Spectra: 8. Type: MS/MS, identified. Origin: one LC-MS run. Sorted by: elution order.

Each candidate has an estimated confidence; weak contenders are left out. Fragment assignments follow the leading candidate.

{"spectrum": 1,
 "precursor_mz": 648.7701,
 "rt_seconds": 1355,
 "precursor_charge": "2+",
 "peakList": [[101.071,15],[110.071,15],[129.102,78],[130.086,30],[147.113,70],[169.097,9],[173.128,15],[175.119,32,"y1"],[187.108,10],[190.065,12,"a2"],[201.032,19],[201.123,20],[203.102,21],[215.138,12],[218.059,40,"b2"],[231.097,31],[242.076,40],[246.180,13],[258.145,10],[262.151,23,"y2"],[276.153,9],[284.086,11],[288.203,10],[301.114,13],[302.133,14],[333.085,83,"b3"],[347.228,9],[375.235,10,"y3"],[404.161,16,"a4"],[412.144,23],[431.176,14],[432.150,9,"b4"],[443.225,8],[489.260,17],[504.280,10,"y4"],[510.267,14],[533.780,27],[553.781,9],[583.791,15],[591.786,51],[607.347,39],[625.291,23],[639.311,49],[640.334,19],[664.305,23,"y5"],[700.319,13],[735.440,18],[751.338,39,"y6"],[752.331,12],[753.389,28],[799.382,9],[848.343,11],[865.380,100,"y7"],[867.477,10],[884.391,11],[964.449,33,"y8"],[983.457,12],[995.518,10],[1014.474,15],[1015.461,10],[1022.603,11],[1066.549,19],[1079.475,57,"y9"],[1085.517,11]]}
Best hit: GC(cam)DVNSC(cam)EISR 0.99
Precursor error: +1.7 ppm
Intensity explained: 33%
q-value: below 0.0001
Precursor neutral mass: 1295.526 Da

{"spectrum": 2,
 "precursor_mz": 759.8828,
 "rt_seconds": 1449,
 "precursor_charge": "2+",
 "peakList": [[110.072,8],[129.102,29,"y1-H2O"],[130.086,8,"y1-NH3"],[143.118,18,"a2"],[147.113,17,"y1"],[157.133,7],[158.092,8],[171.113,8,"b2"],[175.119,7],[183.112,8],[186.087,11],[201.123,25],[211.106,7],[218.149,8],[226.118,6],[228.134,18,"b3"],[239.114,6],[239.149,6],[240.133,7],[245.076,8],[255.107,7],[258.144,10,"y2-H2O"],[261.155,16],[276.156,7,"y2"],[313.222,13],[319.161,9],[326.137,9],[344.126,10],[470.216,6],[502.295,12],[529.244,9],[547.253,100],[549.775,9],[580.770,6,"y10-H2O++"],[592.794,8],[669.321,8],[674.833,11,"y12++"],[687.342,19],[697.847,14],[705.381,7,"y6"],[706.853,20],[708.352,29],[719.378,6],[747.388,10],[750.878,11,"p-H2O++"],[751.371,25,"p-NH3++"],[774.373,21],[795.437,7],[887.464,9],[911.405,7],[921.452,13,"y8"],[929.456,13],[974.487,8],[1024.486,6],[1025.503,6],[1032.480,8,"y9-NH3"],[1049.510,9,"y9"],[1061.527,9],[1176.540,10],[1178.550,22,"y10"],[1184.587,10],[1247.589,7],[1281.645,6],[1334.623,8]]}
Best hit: GLGIEQTDAKTEEK 0.99
Precursor error: -4.1 ppm
Intensity explained: 29%
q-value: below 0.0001
Precursor neutral mass: 1517.751 Da

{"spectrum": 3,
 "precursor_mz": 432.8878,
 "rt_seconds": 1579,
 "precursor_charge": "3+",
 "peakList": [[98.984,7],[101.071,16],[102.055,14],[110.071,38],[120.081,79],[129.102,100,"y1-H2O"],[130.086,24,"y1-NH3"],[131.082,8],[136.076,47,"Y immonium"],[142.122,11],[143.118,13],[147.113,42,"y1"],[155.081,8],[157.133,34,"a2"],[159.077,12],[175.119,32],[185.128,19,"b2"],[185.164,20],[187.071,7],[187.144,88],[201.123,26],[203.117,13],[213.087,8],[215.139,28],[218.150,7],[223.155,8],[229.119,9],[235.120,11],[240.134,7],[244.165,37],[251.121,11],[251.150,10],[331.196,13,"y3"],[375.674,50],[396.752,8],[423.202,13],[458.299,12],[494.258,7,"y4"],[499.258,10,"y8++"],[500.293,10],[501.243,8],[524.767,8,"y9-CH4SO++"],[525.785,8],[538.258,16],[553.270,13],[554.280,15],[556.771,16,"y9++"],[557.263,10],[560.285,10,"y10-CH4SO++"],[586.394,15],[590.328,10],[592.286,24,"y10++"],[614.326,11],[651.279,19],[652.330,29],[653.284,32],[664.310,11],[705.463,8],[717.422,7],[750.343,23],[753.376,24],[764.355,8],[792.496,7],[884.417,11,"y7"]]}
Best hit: LADIDKM(ox)YPSK 0.98
Precursor error: -1.2 ppm
Intensity explained: 29%
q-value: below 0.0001
Precursor neutral mass: 1295.642 Da

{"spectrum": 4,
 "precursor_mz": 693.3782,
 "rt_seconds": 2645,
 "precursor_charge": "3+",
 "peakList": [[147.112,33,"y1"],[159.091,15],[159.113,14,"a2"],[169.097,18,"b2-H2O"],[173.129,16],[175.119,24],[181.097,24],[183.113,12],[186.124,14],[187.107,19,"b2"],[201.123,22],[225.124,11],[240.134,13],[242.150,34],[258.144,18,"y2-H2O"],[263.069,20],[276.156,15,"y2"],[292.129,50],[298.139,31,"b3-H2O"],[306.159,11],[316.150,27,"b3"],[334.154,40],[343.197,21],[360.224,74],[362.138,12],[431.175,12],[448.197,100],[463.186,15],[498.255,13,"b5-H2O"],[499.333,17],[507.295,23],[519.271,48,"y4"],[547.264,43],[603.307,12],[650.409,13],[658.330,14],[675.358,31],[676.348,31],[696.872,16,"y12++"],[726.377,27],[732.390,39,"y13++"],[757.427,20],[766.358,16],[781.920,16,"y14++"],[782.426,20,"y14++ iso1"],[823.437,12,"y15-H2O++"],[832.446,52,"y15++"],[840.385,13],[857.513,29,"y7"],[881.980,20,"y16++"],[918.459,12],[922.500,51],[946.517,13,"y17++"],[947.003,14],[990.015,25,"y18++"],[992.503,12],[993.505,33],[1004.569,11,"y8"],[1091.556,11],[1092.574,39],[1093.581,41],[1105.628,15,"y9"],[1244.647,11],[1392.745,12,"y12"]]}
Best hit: VSEVTVASAETFPLKKDEK 0.90
Precursor error: +8.9 ppm
Intensity explained: 34%
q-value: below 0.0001
Precursor neutral mass: 2077.113 Da

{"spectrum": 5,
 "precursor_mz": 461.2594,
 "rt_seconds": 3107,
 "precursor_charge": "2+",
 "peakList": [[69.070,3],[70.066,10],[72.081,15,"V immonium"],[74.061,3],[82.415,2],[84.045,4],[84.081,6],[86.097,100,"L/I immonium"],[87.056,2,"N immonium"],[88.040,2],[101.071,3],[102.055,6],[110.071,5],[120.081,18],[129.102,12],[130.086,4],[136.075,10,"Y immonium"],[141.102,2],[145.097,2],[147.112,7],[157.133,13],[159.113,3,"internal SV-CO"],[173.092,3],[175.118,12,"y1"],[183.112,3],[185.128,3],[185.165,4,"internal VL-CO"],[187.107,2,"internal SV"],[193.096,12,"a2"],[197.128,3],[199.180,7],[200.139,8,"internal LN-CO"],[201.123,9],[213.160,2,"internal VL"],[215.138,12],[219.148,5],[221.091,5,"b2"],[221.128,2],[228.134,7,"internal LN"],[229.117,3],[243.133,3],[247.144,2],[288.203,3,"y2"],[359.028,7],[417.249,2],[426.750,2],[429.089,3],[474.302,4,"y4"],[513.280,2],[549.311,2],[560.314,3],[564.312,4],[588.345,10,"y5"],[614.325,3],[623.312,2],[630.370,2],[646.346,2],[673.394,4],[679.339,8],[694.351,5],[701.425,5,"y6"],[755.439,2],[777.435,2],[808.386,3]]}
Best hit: GYLNSVLR 0.98
Precursor error: -4.0 ppm
Intensity explained: 49%
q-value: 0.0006
Precursor neutral mass: 920.504 Da

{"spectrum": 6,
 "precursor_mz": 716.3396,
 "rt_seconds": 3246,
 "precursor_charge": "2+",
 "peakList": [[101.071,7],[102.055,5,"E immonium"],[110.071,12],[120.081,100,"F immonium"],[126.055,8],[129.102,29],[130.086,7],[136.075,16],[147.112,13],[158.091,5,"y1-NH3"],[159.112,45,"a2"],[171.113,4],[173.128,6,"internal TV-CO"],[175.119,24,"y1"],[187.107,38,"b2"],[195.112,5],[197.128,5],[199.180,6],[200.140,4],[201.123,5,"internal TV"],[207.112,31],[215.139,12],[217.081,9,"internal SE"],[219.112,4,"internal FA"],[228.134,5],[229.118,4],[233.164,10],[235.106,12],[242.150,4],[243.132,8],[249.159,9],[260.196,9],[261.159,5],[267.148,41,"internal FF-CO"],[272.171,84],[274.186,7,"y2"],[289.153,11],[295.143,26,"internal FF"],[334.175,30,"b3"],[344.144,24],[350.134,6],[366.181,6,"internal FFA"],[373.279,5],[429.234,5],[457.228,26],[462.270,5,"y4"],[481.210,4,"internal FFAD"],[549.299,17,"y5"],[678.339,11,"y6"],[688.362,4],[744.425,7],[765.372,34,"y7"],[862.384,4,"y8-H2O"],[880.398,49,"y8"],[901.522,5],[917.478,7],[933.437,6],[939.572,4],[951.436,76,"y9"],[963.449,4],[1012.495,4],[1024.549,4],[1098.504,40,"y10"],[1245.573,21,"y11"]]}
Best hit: SVFFADSESSTVR 0.99
Precursor error: -2.2 ppm
Intensity explained: 59%
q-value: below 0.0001
Precursor neutral mass: 1430.665 Da

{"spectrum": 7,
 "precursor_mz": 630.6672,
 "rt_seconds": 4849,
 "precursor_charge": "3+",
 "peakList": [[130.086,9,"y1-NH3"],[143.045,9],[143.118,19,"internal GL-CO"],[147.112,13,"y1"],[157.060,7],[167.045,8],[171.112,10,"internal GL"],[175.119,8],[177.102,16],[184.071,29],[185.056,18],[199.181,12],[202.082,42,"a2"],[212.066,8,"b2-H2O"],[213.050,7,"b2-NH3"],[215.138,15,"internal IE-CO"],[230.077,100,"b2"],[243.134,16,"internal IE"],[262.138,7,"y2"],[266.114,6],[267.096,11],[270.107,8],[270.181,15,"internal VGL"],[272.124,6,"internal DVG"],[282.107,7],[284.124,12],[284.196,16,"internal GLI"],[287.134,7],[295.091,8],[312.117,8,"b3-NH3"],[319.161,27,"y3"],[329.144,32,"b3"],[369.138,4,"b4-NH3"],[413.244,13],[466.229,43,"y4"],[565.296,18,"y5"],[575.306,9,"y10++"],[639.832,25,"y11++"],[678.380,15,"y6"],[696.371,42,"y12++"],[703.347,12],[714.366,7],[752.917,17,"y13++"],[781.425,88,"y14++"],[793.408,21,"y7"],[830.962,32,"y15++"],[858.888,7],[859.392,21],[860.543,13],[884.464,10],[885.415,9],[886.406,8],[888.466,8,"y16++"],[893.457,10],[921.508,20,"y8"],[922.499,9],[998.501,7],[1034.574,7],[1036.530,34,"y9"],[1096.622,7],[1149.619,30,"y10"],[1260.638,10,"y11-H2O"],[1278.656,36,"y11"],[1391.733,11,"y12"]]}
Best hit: NDVGLIELDKDIVFGDK 0.99
Precursor error: +0.8 ppm
Intensity explained: 73%
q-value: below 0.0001
Precursor neutral mass: 1888.980 Da

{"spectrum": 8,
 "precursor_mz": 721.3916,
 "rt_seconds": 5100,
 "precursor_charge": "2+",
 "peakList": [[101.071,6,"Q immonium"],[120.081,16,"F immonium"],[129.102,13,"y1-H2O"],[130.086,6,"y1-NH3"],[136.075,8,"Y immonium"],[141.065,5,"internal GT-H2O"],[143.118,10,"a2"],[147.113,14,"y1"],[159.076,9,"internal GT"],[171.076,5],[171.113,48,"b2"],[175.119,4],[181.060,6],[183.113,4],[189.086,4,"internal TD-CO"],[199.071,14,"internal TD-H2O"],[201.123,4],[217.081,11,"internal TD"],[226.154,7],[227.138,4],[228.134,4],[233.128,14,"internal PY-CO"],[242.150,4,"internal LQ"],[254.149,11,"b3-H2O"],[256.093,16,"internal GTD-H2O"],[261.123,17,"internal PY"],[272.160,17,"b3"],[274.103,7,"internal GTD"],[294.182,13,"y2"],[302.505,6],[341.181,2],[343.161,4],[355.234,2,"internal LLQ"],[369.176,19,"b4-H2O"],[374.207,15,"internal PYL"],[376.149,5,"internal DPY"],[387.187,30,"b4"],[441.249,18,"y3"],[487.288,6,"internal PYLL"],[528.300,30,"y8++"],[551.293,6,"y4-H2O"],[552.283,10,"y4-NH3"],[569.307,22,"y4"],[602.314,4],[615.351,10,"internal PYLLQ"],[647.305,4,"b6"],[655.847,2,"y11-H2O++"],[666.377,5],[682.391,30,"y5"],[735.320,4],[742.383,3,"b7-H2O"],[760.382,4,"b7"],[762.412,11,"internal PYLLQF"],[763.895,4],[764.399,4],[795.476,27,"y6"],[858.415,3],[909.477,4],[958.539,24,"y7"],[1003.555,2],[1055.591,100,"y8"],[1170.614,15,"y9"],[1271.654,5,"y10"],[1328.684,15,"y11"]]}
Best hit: LGTDPYLLQFFK 0.99
Precursor error: +2.3 ppm
Intensity explained: 89%
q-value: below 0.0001
Precursor neutral mass: 1440.769 Da

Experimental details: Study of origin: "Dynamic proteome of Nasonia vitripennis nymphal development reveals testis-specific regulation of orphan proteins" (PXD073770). The sample originates from Nasonia vitripennis. Proteomic profiling of heads, legs and testes of Nasonia vitripennis males across four successive pupal stages (white, red-eyed white, bicolor, black nymph), with a focus on testis differentiation. Each tissue and stage was sampled as three independent pools of 64 wasps. Cleavage enzyme: trypsin. The measurements were made on Q Exactive HF.